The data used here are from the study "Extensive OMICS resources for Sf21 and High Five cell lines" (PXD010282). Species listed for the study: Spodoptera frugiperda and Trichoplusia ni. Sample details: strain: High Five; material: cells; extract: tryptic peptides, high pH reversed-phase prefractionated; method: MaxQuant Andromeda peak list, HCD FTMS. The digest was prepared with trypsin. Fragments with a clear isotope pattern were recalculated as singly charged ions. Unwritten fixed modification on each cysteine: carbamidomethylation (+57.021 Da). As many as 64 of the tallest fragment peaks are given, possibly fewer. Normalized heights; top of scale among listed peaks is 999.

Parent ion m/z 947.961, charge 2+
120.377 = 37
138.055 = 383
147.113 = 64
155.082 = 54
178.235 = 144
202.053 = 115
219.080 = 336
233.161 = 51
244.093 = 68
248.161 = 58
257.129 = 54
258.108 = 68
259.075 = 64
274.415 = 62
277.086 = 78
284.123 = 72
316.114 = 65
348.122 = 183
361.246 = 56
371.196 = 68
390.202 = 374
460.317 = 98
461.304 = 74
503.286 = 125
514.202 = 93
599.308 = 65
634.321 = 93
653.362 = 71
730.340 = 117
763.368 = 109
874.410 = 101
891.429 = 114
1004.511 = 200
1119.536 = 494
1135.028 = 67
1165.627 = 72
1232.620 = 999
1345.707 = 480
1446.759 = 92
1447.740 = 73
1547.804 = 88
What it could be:
1. AM(ox)ETTILDLQEMINEK, 0.99
Modified residues: oxidation on M2; Chemical formula: C79H135N19O30S2; Backbone bonds with an ion: 13 of 15
Peak labels: 147.113 [y1] | 390.202 [y3] | 503.286 [y4] | 634.321 [y5] | 763.368 [y6] | 1119.536 [y9] | 1232.620 [y10] | 1345.707 [y11] | 1446.759 [y12] | 1547.804 [y13] | 219.080 [b2] | 348.122 [b3] | 891.429 [b8] | 1004.511 [b9] | 874.410 [y7-NH3] | 155.082 [b2-CH4SO] | 284.123 [b3-CH4SO] | 599.308 [b6-CH4SO] | 244.093 [internal NE] | 258.108 [internal QE] | 259.075 [internal M(ox)E-H2O] | 277.086 [internal M(ox)E] | 371.196 [internal LQE]